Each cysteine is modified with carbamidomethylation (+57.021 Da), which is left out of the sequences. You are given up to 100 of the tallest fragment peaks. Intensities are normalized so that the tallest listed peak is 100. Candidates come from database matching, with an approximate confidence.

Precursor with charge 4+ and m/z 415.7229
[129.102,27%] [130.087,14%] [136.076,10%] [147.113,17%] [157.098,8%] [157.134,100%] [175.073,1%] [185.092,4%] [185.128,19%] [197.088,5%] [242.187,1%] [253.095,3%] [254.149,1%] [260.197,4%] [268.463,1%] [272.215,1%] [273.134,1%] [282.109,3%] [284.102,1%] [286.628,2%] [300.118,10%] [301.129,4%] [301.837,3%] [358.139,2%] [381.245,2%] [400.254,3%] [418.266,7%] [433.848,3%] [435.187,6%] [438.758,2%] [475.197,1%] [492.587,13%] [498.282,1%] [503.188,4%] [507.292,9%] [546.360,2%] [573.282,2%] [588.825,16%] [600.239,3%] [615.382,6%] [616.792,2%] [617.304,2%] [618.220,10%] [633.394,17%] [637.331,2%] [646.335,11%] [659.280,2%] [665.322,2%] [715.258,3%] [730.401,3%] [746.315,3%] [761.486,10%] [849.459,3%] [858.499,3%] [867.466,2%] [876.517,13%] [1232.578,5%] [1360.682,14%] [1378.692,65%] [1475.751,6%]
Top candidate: AIPSDYHDKSKGTLK
Reliability: 0.99
Other candidates: -
Modifications: none; Molecular formula: C73H118N20O24; Calculated mass: 1658.8628 Da; Explained intensity: 87%; Bonds covered: 12 of 14; Measured neutral mass: 1658.862 Da
Annotated peaks:
* 129.102 = y1-H2O
* 130.087 = y1-NH3
* 136.076 = immonium Y
* 147.113 = y1
* 157.098 = PS-CO internal
* 157.134 = a2
* 185.092 = PS internal
* 185.128 = b2
* 242.187 = y2-H2O
* 253.095 = HD internal
* 260.197 = y2
* 273.134 = YH-CO internal
* 282.109 = PSD-H2O internal
* 300.118 = PSD internal
* 301.129 = YH internal
* 381.245 = y7(2+)
* 400.254 = y4-H2O
* 418.266 = y4
* 438.758 = y8(2+)
* 492.587 = y13(3+)
* 498.282 = y9-H2O(2+)
* 503.188 = SDYH internal
* 507.292 = y9(2+)
* 546.360 = y5
* 588.825 = y10(2+)
* 600.239 = PSDYH internal
* 615.382 = y6-H2O
* 633.394 = y6
* 637.331 = y11-H2O(2+)
* 646.335 = y11(2+)
* 761.486 = y7
* 858.499 = y8-H2O
* 876.517 = y8
* 1360.682 = y12-H2O
* 1378.692 = y12
* 1475.751 = y13

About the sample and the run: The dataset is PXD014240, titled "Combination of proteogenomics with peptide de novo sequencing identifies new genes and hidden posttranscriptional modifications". Species sampled: Sordaria macrospora. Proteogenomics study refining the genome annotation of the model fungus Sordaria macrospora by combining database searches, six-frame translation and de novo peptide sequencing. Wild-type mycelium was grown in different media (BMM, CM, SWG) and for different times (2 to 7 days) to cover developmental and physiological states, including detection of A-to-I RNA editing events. Proteolytic enzyme: trypsin.